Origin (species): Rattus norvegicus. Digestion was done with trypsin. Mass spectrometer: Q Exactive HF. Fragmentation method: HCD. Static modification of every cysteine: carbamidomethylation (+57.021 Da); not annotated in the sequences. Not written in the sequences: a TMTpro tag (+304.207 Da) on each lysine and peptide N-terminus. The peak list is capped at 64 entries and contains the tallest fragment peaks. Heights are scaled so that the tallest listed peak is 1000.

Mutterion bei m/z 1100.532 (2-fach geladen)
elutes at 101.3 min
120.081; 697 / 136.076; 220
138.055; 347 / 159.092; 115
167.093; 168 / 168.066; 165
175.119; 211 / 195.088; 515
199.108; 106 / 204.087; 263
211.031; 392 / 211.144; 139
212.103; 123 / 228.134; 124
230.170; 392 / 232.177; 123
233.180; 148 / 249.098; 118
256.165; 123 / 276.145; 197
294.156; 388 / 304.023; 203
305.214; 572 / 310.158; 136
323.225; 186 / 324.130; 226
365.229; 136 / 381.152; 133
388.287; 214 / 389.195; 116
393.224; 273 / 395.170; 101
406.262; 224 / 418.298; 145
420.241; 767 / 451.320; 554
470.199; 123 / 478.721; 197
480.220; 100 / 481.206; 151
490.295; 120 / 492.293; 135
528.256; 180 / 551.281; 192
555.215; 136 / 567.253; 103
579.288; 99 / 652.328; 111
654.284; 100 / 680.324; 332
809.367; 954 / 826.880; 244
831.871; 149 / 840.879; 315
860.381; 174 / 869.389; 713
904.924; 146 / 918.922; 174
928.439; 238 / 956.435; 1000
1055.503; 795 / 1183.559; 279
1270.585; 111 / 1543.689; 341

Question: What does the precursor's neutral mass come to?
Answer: The value is 2199.049 Da, the product of (m/z − 1.00728) and 2.

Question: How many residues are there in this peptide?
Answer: A total of 17 residues.

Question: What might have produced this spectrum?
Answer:
1) DMEEFVQSSGEHGVVVF, probability 99%

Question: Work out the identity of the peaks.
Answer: 420.24: b1; 551.28: b2; 680.32: b3; 809.37: b4; 956.44: b5; 1055.50: b6; 1183.56: b7; 1270.59: b8; 1543.69: b11; 840.88: b12^2+; 869.39: b13^2+; 918.92: b14^2+; 831.87: b12-H2O^2+; 860.38: b13-H2O^2+; 652.33: a3; 928.44: a5; 167.09: HG-CO internal; 195.09: HG internal; 228.13: VQ internal; 256.17: GVV internal; 294.16: HGV internal; 324.13: GEH internal; 381.15: GEHG internal; 393.22: HGVV internal; 120.08: immonium F; 305.21: cleaved tag

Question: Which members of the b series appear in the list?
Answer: b1, b2, b3, b4, b5, b6, b7, b8, b11, b12, b13 and b14.

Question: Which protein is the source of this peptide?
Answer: UDP-glucuronosyltransferase 2B2 (Ugt2b, P08541), residues 292 to 308; the same sequence is also encoded elsewhere (other genes: 3).

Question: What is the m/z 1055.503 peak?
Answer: At m/z 1055.503 the ion is b6, which denotes the first 6 residues (DMEEFV), charge 1+.